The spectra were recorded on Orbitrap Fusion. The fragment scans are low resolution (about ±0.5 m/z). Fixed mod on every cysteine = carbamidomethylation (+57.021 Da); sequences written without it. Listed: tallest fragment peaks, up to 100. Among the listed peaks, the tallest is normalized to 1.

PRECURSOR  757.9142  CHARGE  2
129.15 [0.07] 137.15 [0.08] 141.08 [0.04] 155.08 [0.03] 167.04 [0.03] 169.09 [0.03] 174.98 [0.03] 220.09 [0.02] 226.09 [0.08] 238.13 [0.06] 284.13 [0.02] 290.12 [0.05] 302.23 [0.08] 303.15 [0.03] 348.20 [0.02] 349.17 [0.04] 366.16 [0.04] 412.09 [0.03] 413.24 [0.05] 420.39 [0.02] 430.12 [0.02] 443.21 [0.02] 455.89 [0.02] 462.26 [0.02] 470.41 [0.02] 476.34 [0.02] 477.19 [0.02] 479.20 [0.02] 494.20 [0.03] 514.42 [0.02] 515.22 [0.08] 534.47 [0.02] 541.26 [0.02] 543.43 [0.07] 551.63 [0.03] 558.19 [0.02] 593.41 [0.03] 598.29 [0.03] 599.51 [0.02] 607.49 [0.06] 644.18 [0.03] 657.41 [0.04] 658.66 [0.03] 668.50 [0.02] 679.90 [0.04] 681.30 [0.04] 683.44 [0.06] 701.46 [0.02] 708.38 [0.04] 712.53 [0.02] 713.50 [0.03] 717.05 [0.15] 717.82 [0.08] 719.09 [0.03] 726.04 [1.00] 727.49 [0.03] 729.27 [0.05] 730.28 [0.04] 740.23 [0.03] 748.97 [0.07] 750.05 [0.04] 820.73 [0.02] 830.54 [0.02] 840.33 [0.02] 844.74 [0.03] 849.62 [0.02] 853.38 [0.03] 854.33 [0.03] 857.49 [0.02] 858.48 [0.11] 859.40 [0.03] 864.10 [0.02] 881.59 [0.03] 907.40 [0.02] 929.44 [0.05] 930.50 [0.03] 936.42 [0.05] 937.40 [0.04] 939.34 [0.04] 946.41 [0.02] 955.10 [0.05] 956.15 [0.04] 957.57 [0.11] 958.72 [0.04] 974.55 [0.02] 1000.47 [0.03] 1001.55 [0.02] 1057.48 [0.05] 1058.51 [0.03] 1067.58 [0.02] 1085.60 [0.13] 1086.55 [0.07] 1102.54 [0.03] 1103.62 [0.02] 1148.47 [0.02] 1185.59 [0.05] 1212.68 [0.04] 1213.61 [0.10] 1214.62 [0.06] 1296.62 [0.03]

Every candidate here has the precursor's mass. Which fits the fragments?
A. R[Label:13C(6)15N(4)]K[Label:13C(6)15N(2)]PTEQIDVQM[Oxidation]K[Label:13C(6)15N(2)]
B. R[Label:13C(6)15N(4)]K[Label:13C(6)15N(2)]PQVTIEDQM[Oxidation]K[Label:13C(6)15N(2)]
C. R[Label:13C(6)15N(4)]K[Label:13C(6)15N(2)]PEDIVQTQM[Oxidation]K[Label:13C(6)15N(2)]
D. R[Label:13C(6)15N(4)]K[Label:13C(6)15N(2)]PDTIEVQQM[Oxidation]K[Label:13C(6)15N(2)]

Answer: D
b and y ions that find a matching peak: 14 for A, 12 for B, 13 for C and 18 for D.

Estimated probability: 99%
Ion assignments:
155.08 y1
302.23 y2
430.12 y3
657.41 y5
1000.47 y8
1212.68 y10
515.22 b4
858.48 b7
957.57 b8
1085.60 b9
1213.61 b10
137.15 y1-H2O
413.24 y3-NH3
541.26 y4-NH3
1067.58 b9-H2O
859.40 b7 M+1
958.72 b8 M+1
1001.55 y8 M+1
1086.55 b9 M+1
1214.62 b10 M+1